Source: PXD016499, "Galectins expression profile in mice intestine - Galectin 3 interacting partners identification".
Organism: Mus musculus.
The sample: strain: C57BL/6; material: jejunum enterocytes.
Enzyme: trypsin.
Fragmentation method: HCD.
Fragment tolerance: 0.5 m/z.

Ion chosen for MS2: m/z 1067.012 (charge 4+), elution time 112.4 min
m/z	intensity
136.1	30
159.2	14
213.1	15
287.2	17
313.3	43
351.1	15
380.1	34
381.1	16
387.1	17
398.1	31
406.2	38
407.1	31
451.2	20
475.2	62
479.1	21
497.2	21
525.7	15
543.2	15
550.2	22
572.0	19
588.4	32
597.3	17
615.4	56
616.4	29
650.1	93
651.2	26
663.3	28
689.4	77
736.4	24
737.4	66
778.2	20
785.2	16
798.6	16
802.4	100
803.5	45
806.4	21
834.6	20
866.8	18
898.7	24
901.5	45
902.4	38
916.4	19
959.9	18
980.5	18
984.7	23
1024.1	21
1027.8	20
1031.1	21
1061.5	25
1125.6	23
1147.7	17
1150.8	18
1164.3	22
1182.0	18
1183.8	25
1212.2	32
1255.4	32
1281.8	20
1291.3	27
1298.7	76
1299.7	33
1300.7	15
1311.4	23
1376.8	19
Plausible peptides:
- LCYVALDFEQEMATAASSSSLEKSYELPDGQVITIGNER [90%]
Measured neutral mass: 4264.019 Da
Peaks accounted for:
* 475.2 = y4
* 588.4 = y5 +I
* 689.4 = y6 +T
* 802.4 = y7 +I
* 901.5 = y8 +V
* 1298.7 = y12
* 650.1 = y12^2
* 959.9 = y17^2
* 1255.4 = y23^2
* 1376.8 = y26^2 +TAA
* 380.1 = b3 +LCY
* 479.1 = b4 +V
* 550.2 = b5 +A
* 663.3 = b6 +L
* 778.2 = b7 +D
* 287.2 = y2-NH3
* 451.2 = y8^2 or a4
* 1281.8 = b24^2 or y24-H2O^2
* 136.1 = immonium Y
* 803.5 = y7 13C
* 1299.7 = y12 13C